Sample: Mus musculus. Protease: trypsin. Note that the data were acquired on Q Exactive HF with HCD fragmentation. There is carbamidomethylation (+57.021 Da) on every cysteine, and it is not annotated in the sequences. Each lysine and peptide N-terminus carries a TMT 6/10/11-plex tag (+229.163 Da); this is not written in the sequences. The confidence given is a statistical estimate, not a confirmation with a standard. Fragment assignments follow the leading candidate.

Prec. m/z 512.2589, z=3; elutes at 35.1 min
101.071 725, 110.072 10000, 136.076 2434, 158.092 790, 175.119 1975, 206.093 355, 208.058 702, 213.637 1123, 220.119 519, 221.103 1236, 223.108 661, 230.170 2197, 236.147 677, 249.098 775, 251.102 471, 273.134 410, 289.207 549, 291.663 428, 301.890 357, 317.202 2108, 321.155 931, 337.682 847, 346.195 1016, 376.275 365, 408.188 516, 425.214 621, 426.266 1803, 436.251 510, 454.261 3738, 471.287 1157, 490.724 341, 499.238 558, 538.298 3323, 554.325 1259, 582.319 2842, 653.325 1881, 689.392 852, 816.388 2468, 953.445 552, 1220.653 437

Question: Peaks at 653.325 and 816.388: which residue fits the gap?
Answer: The spacing comes out at 163.063. That corresponds to tyrosine (Y), residue mass 163.063.

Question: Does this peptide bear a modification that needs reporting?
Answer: None.

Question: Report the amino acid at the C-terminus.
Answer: Residue: arginine (R).

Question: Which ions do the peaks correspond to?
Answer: 175.119 -> y1, 425.214 -> y3, 538.298 -> y4, 653.325 -> y5, 816.388 -> y6, 953.445 -> y7, 317.202 -> b1, 454.261 -> b2, 582.319 -> b3, 291.663 -> b3^2, 499.238 -> b6^2, 158.092 -> y1-NH3, 321.155 -> y2-NH3, 408.188 -> y3-NH3, 436.251 -> b2-H2O, 490.724 -> b6-NH3^2, 289.207 -> a1, 426.266 -> a2, 554.325 -> a3, 223.108 -> internal SY-CO, 251.102 -> internal SY, 101.071 -> imm Q, 110.072 -> imm H, 136.076 -> imm Y, 230.170 -> cleaved tag

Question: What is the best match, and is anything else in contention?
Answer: SHQHYDLSYR
Confidence: 0.99
Alternative assignments: none close

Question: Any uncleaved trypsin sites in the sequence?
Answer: Zero missed sites.

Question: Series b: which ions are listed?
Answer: b1, b2, b3 and b6.

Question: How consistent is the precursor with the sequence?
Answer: From the calculated m/z, 512.2582, an error of +1.4 ppm follows.

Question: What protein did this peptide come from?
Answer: Myomesin-1 (Myom1, Q62234), residues 9 to 18.